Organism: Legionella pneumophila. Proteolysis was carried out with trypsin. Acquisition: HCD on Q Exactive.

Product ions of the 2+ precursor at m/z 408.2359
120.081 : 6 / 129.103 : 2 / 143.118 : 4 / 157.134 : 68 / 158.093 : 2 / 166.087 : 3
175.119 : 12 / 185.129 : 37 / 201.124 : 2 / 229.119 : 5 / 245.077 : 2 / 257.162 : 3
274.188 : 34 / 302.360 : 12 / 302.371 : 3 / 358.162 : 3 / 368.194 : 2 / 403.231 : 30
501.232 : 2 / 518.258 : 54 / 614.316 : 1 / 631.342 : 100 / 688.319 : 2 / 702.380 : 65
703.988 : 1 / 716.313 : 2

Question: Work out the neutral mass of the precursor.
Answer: Mass (neutral) 814.457 Da, computed as (m/z − 1.00728) × 2.

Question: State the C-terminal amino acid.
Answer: R, arginine.

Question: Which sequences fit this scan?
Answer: {"LAIDEVR": "almost certain, 99%"}

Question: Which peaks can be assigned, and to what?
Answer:
175.119	y1+
274.188	y2+
403.231	y3+
518.258	y4+
631.342	y5+
702.380	y6+
185.129	b2+
158.093	y1-NH3+
257.162	y2-NH3+
501.232	y4-NH3+
614.316	y5-NH3+
157.134	a2+
201.124	int ID-CO
229.119	int ID
245.077	int DE
358.162	int IDE

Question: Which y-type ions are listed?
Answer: y1, y2, y3, y4, y5 and y6.